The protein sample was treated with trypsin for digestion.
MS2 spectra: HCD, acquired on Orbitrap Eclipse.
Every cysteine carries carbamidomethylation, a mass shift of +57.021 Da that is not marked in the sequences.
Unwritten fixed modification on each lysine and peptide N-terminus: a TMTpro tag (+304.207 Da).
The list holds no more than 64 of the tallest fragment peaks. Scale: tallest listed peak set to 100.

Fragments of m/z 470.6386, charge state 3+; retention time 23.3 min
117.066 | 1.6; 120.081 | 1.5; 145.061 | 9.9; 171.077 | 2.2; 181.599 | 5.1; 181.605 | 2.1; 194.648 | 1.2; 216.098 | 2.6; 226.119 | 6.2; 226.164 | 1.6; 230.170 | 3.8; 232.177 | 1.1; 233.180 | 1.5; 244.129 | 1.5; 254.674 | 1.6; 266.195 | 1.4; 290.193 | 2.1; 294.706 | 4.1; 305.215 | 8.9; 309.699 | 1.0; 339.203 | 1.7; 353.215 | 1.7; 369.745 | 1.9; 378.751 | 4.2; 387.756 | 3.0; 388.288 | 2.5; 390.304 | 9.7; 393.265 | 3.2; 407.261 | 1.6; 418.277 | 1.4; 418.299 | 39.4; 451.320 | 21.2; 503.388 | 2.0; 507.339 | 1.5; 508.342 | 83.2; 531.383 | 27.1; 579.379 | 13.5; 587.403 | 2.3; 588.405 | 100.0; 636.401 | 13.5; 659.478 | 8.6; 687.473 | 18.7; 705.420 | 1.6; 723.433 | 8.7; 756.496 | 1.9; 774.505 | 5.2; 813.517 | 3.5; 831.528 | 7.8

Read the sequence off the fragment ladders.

A precursor at m/z 470.6386 with charge 3+ means a neutral mass of 1408.894 Da.

y ladder from the C-terminus, baseline water + proton = 19.018:
y1 451.320: +432.302 = K(+304.21)
y2 508.342: +57.022 = G
y3 579.379: +71.037 = A
y4 636.401: +57.022 = G
y5 723.433: +87.032 = S
From the final y ion to the full peptide (MH+): 686.47 = a gap, not read here

b series, read from the N-terminus, beginning at a proton (1.007):
b1 418.299: +417.292 = L/I with the terminal +304.21
b2 531.383: +113.084 = L/I
b3 588.405: +57.022 = G
b4 687.473: +99.068 = V
b5 774.505: +87.032 = S
b6 831.528: +57.023 = G
Difference between MH+ less water and the last b ion: 560.36 = a gap that fits K(+304.21) + Q (order open)

LIGVSGAGK, calculated mass 1408.890 Da, is the peptide that was matched. These steps cannot tell L from I.

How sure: very high
Ions assigned:
- 451.320: y1
- 226.164: y1++
- 508.342: y2
- 254.674: y2++
- 579.379: y3
- 290.193: y3++
- 636.401: y4
- 723.433: y5
- 418.299: b1
- 531.383: b2
- 588.405: b3
- 687.473: b4
- 774.505: b5
- 831.528: b6
- 705.420: y5-H2O
- 353.215: y5-H2O++
- 756.496: b5-H2O
- 813.517: b6-H2O
- 390.304: a1
- 503.388: a2
- 659.478: a4
- 117.066: int. SG-CO
- 145.061: int. SG
- 216.098: int. SGA
- 226.119: int. GVS-H2O
- 244.129: int. GVS
- 305.215: whole tag